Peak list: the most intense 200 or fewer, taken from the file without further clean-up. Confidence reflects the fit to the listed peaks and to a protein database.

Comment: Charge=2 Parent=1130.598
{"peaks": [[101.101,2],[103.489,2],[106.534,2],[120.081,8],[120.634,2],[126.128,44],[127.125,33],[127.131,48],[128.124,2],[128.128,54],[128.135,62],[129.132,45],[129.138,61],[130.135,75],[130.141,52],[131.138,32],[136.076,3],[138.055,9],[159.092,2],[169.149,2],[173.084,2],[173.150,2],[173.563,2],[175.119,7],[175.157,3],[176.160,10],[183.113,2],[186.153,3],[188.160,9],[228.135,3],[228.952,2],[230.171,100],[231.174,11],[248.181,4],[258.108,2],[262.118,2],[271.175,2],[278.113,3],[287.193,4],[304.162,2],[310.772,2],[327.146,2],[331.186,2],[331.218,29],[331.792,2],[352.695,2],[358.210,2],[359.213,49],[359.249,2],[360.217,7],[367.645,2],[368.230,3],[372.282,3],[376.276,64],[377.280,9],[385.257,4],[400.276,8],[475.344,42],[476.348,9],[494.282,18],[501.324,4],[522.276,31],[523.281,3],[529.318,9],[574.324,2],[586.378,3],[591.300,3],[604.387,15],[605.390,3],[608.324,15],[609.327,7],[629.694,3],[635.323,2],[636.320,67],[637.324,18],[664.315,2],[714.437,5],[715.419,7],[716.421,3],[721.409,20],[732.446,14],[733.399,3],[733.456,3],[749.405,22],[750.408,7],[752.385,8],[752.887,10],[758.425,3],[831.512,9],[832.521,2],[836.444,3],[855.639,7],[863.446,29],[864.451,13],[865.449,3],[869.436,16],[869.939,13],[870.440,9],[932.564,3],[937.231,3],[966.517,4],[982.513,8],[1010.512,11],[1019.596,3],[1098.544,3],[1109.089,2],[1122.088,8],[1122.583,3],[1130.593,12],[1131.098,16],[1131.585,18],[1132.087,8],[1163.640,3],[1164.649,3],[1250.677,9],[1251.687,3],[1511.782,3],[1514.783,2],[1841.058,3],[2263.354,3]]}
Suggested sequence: [TMT6plex]-EYNLNFSGSSTVQEVK[TMT6plex] (almost certain, 99%)
Modified residues: a TMT 6/10/11-plex tag on the N-terminus and a TMT 6/10/11-plex tag on K16
Elemental formula: C94[13C]8H160N22[15N]2O33
Matched intensity: 83%
Backbone bonds with an ion: 14 of 15
From protein: FAS-associated factor 1 (Faf1, P54731)
Taxon: Mus musculus
Observed mass: 2259.181 Da
Order taken from the database: G8-S9
Fragment assignments:
120.081 → immonium F
126.128 → tag reporter
127.125 → tag reporter
127.131 → tag reporter
128.124 → tag reporter
128.128 → tag reporter
128.135 → tag reporter
129.132 → tag reporter
129.138 → tag reporter
130.135 → tag reporter
130.141 → tag reporter
131.138 → tag reporter
136.076 → immonium Y
228.135 → NL internal
230.171 → whole tag
231.174 → whole tag M+1
258.108 → QE internal
262.118 → NF internal
278.113 → YN internal
331.218 → a1
359.213 → b1
359.249 → y1-17
360.217 → b1 M+1
376.276 → y1
377.280 → y1 M+1
475.344 → y2
476.348 → y2 M+1
494.282 → a2
522.276 → b2
523.281 → b2 M+1
586.378 → y3-18
604.387 → y3
605.390 → y3 M+1
608.324 → a3
609.327 → a3 M+1
636.320 → b3
637.324 → b3 M+1
714.437 → y4-18
715.419 → y4-17
716.421 → y4-17 M+1
721.409 → a4
732.446 → y4
749.405 → b4
750.408 → b4 M+1
831.512 → y5
832.521 → y5 M+1
863.446 → b5
864.451 → b5 M+1
865.449 → b5 M+2
932.564 → y6
1010.512 → b6
1019.596 → y7
1122.088 → prec-17^2
1122.583 → prec-17^2 M+1
1130.593 → prec^2
1131.098 → prec^2 M+1
1163.640 → y9
1164.649 → y9 M+1
1250.677 → y10
1251.687 → y10 M+1
1511.782 → y12

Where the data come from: organism=Mus musculus. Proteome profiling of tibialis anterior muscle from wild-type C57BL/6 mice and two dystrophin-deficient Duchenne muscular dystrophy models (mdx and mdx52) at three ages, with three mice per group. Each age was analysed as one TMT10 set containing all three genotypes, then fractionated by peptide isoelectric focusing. Sample details: strain: C57BL/6 background; material: tibialis anterior muscle; health: mixed: healthy and Duchenne muscular dystrophy models; time: 80 weeks of age; multiplexed genotypes: wild type, mdx, mdx52 (3 mice each); fraction: IEF fraction 48. The digestion used trypsin. Tandem mass spectra were obtained on Q Exactive by means of HCD fragmentation.